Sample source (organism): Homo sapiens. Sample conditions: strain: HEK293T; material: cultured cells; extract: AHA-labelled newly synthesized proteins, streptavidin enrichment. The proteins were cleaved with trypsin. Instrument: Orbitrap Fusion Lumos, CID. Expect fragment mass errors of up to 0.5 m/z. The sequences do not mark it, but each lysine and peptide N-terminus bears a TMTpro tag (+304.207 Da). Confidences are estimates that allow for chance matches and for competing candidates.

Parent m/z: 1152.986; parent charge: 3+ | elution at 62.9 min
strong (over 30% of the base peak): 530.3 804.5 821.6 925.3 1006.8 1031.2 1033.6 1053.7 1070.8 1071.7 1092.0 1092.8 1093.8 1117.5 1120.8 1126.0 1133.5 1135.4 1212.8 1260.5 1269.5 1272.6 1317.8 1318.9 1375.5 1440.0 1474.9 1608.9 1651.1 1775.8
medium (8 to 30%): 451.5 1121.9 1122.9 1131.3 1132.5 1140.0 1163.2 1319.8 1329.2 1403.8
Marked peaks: y1 = 451.5, y4 = 821.6, b12(2+) or y14(2+) = 925.3, b13(2+) = 1006.8, y6 = 1033.6, b14(2+) = 1070.8, y7 or b5-H2O = 1132.5, b16(2+) = 1163.2, b17(2+) = 1212.8, b18(2+) = 1269.5, y9 = 1317.8, b19(2+) = 1318.9, b20(2+) = 1375.5, b21(2+) = 1440.0, b8-H2O = 1474.9, y11 = 1608.9
Peptide: NKPDSTIQDAGLYQGQVLVIEQK (99%)
Share of listed intensity explained: 42%
Cleavages seen: 10 of 22
Taxon: Homo sapiens
Neutral mass: 3455.936 Da
Cleavage: one end was not made by the enzyme
Order taken from the database: N1-L12, G15-Q16